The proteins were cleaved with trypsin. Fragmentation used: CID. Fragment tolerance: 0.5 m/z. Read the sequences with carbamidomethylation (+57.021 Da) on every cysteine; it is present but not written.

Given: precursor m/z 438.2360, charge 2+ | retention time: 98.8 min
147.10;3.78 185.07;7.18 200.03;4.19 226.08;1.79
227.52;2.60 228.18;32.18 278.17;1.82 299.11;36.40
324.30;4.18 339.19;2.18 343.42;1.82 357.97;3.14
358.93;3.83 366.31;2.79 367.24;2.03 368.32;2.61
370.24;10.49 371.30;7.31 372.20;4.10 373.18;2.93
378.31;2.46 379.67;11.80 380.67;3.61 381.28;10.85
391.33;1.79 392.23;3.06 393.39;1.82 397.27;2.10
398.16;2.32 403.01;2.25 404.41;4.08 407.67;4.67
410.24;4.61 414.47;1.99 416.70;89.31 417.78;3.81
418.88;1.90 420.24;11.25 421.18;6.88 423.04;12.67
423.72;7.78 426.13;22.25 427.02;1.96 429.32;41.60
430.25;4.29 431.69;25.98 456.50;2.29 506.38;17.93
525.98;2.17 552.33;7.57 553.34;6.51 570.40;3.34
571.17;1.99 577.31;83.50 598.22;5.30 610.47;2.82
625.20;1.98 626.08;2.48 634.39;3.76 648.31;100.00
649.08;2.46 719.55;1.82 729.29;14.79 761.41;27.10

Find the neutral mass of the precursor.
The calculation (m/z − 1.00728) × 2 returns 874.457 Da.

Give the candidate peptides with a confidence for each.
(carb)-ALAADLMK
Confidence: fairly high, 85%

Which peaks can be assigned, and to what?
ion	m/z
y1	147.10
y2	278.17
y4	506.38
y5	577.31
y6	648.31
y7	761.41
y7^2	381.28
b2	228.18
b3	299.11
b4	370.24
b6	598.22
b7	729.29
a2	200.03
precursor-H2O^2	429.32